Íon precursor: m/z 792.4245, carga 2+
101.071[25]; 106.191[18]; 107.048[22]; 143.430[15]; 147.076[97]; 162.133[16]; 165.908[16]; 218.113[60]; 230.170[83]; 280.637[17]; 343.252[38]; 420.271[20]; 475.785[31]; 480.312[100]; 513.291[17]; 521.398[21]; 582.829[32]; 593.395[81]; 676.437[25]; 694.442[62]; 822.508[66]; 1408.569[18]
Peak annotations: imm(Q) = 101.071, y1 = 147.076, y2 = 218.113, cleaved tag = 230.170, b1 = 343.252, b6 2+ = 475.785, b2 = 480.312, b8 2+ = 582.829, b3 = 593.395, b4-H2O = 676.437, b4 = 694.442, b5 = 822.508
Best hit: [TMT6plex]-IHLTQQVDMAAQ (confidence 0.99)
Modifications: a TMT 6/10/11-plex tag on the N-terminus
Mass error: +0.3 ppm
Explained intensity: 80%
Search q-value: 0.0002
Protein match: Tyrosine-protein kinase FRK (FRK, P42685)
Cleavage: one end was not made by the enzyme
Order not fixed by the main ion series: V7-D8, M9-A10

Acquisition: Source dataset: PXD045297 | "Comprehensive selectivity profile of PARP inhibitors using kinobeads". The sample was sourced from Homo sapiens. The sample: material: lysate mix of HEK293, K-562, HepG2 cells and placenta; method: kinobeads pull-down, TMT labelled. Protease used: trypsin.